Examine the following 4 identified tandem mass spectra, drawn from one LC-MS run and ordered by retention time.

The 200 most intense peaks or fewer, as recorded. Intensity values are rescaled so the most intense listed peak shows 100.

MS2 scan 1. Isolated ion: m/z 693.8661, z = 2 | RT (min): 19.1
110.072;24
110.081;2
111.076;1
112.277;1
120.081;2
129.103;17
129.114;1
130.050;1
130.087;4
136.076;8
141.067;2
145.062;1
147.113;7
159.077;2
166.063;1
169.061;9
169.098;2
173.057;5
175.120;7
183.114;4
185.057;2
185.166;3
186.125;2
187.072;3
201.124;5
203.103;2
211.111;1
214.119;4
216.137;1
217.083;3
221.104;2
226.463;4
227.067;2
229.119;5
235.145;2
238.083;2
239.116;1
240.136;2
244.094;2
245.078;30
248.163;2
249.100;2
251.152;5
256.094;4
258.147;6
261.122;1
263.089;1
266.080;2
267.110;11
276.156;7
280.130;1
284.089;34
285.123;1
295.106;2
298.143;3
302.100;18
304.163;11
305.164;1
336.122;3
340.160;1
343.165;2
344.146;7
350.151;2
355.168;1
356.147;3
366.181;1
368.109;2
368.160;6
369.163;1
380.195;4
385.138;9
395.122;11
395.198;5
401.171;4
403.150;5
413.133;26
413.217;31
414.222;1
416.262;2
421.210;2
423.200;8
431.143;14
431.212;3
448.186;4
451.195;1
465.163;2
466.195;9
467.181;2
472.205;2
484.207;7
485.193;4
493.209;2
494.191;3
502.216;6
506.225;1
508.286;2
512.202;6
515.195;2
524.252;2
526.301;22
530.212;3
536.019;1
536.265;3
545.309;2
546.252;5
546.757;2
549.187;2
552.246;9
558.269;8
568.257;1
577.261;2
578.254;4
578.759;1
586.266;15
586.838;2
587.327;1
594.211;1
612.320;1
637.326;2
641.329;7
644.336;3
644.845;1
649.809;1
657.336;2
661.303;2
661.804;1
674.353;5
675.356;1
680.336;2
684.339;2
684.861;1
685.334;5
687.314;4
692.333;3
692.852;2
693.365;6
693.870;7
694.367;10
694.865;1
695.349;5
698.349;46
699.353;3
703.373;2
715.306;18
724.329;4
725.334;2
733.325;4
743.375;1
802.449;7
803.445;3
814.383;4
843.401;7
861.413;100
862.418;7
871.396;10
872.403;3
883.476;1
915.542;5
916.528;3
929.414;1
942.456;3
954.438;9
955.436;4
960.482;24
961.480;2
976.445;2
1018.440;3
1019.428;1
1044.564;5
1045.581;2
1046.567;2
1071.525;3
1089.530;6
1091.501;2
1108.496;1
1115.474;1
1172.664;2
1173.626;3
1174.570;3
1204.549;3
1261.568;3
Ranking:
1. VNEEIKEEIQR, 0.90
Chemical formula: C58H99N17O22
Calculated monoisotopic mass: 1385.7151 Da
Share of listed intensity explained: 9%
Peaks accounted for: 694.367 is precursor(2+) 13C, 954.438 is b8-17, 802.449 is y6, 693.870 is precursor(2+), 175.120 is y1, 915.542 is y7, 674.353 is y5, 1044.564 is y8, 955.436 is b8-17 13C, 214.119 is b2, 644.336 is y10(2+), 1173.626 is y9, 803.445 is y6 13C, 416.262 is y3, 472.205 is b4, 545.309 is y4, 186.125 is a2, 657.336 is y5-17, 343.165 is b3, 675.356 is y5 13C, 129.114 is imm R, 684.861 is precursor-18(2+), 694.865 is precursor(2+) 13C2, 568.257 is b5-17
Further peaks fit a co-eluting peptide: TEHM[Oxidation]FFASDER (2+, m/z 693.29): 304.163 is y2, 368.160 is b3, 506.225 is y4, 515.195 is b4, 577.261 is y5, 724.329 is y6, 871.396 is y7, 1018.440 is y8

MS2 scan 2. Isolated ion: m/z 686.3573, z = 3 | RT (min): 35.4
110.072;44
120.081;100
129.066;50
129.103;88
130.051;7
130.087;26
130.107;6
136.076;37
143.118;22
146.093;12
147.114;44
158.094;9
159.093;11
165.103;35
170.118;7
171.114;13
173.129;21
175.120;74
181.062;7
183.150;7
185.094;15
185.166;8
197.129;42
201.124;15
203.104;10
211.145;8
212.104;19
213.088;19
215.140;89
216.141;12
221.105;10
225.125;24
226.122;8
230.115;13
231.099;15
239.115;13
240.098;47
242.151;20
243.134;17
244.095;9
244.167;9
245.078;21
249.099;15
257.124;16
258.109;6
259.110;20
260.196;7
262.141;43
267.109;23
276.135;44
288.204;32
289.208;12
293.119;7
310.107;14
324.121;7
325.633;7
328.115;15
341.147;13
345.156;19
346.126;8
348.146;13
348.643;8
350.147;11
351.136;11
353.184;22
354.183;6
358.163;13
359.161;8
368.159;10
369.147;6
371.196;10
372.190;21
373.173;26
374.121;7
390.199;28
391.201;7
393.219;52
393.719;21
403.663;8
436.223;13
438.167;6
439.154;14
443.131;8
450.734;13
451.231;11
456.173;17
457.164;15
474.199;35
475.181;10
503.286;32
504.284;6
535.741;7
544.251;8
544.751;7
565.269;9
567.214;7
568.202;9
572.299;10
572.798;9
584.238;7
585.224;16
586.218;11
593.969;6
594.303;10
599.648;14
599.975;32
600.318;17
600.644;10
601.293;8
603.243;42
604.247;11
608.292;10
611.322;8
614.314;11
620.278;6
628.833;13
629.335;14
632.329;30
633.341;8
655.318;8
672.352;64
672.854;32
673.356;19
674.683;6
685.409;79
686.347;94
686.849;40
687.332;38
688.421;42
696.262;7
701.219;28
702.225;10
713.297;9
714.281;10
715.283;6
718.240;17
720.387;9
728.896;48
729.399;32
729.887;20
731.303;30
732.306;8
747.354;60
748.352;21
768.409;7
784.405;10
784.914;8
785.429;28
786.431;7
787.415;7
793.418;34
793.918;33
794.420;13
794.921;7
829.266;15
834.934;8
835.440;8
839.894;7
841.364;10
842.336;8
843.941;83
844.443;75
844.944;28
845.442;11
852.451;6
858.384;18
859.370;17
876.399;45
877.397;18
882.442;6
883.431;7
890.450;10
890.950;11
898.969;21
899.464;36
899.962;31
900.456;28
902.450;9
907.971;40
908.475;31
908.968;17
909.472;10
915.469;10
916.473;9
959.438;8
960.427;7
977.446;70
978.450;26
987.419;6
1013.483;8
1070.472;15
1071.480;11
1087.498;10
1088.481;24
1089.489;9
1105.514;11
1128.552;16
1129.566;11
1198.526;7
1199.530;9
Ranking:
1. EIQTEISLKDDLPERDR, 0.99
Chemical formula: C86H145N25O33
Calculated monoisotopic mass: 2056.0437 Da
Share of listed intensity explained: 30%
Peaks accounted for: 215.140 is a2, 843.941 is y14(2+), 844.443 is y14(2+) 13C, 175.120 is y1, 672.352 is y5, 393.219 is y6(2+), 728.896 is y12(2+), 907.971 is y15(2+), 899.464 is y15-17(2+), 793.418 is y13(2+), 793.918 is y13(2+) 13C, 729.399 is y12(2+) 13C, 899.962 is y15-17(2+) 13C, 908.475 is y15(2+) 13C, 900.456 is y15-17(2+) 13C2, 785.429 is y6, 844.944 is y14(2+) 13C2, 225.125 is b2-18, 353.184 is b3-18, 393.719 is y6(2+) 13C, 898.969 is y15-18(2+), 673.356 is y5 13C, 243.134 is b2, 908.968 is y15(2+) 13C2, 629.335 is y10(2+) 13C, 450.734 is y7(2+), 341.147 is int QTE-18, 794.420 is y13(2+) 13C2, 628.833 is y10(2+), 216.141 is a2 13C, 845.442 is y14(2+) 13C3, 451.231 is y7(2+) 13C, 784.405 is y13-18(2+), 909.472 is y15(2+) 13C3, 371.196 is b3, 572.299 is y9(2+), 720.387 is y12-17(2+), 158.094 is y1-17, 572.798 is y9(2+) 13C, 359.161 is int QTE, 655.318 is y5-17, 834.934 is y14-18(2+), 601.293 is b5, 835.440 is y14-18(2+) 13C, 883.431 is y7-17, 786.431 is y6 13C, 794.921 is y13(2+) 13C3, 768.409 is y6-17, 882.442 is y7-18

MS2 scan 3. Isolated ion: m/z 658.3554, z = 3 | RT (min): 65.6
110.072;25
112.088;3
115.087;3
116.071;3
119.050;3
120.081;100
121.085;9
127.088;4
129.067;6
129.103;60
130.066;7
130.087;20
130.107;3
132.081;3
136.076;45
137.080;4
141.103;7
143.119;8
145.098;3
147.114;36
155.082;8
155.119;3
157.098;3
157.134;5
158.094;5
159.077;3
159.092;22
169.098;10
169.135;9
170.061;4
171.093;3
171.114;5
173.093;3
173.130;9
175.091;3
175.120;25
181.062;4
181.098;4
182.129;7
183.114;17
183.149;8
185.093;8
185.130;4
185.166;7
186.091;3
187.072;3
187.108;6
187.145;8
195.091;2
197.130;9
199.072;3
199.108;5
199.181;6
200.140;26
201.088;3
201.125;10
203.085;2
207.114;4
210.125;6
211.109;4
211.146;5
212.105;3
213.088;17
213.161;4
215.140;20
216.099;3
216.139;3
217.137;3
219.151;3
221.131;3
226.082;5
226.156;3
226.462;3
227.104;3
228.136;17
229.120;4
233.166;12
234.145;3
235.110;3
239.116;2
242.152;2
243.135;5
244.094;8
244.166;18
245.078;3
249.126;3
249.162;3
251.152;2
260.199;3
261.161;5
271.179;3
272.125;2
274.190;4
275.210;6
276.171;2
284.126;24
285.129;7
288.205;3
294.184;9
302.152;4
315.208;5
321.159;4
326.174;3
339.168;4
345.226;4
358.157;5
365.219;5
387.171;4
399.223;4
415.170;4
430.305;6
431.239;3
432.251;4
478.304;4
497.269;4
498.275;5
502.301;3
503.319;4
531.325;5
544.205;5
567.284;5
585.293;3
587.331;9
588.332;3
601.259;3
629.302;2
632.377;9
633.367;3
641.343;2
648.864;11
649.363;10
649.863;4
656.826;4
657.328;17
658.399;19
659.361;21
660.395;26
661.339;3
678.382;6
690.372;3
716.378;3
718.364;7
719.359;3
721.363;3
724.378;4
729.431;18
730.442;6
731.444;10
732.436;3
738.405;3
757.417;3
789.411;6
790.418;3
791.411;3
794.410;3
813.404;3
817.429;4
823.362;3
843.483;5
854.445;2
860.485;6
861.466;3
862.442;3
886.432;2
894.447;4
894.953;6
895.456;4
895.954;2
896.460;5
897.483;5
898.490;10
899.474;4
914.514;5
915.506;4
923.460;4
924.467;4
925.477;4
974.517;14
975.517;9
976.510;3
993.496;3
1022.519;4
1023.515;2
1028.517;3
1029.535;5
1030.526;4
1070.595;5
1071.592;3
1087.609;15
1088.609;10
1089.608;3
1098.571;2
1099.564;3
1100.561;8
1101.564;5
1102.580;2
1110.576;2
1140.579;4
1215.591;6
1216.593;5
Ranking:
1. EIPGFPVYGVANPTVSGIR, 0.99
Chemical formula: C91H141N23O26
Calculated monoisotopic mass: 1972.0418 Da
Share of listed intensity explained: 23%
Peaks accounted for: 120.081 is imm F, 136.076 is imm Y, 175.120 is y1, 215.140 is a2, 729.431 is y7, 228.136 is int GVA, 121.085 is imm F 13C, 632.377 is y6, 914.514 is y9, 498.275 is int PGFPV, 158.094 is y1-17, 897.483 is y9-17, 531.325 is y5, 243.135 is b2, 843.483 is y8, 365.219 is y7(2+), 1070.595 is y11, 432.251 is y4, 345.226 is y3, 137.080 is imm Y 13C, 817.429 is y16(2+), 302.152 is int PGF, 1071.592 is y11 13C, 661.339 is int PGFPVY, 288.205 is y2, 112.088 is imm R-17, 271.179 is y2-17, 641.343 is b6

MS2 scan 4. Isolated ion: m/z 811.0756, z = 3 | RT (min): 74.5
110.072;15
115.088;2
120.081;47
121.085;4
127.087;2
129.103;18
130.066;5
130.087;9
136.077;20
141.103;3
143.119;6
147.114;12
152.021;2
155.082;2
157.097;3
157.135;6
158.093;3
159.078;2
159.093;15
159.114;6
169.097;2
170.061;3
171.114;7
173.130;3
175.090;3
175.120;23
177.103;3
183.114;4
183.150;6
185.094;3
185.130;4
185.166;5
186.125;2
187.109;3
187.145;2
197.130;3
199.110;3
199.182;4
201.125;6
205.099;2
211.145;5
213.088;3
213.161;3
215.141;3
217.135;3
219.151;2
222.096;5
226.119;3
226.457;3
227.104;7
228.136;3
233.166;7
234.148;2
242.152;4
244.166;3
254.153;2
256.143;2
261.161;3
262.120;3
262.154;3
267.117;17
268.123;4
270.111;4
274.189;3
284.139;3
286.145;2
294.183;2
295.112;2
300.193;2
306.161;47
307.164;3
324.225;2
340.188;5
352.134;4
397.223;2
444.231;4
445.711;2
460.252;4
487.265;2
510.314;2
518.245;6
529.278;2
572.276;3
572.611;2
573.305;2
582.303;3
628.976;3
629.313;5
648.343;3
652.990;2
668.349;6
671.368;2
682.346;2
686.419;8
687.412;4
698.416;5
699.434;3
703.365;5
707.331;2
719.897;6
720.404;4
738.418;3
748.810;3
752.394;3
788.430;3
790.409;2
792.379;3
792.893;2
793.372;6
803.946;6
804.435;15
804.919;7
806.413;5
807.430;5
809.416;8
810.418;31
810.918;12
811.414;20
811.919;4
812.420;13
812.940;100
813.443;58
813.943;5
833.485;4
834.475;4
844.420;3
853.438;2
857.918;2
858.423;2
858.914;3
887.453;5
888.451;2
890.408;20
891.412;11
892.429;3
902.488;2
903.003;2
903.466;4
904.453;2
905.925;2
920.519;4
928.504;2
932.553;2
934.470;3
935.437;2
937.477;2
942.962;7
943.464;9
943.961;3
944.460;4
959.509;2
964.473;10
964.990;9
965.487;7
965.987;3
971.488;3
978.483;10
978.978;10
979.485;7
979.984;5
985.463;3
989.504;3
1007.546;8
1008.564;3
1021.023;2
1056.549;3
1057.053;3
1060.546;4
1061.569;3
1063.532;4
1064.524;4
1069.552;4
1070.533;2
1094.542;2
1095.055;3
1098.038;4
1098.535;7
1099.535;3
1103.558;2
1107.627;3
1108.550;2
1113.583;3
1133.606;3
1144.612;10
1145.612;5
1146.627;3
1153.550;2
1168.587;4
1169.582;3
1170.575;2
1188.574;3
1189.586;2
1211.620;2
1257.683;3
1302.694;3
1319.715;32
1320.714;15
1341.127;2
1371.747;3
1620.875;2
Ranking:
1. MYGFEALTFNIHSGYLEAIVR, 0.90
Chemical formula: C113H167N27O31S
Calculated monoisotopic mass: 2430.2042 Da
Share of listed intensity explained: 15%
Peaks accounted for: 120.081 is imm F, 175.120 is y1, 136.077 is imm Y, 267.117 is a2, 110.072 is imm H, 1144.612 is y10, 1007.546 is y9, 1145.612 is y10 13C, 352.134 is b3, 920.519 is y8, 1060.546 is y19-17(2+), 121.085 is imm F 13C, 268.123 is a2 13C, 1257.683 is y11, 158.093 is y1-17, 1371.747 is y12, 274.189 is y2, 902.488 is y16(2+), 294.183 is y5(2+), 1070.533 is b19-18(2+), 295.112 is b2

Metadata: The proteins were cleaved with trypsin. Peptide fragmentation: HCD.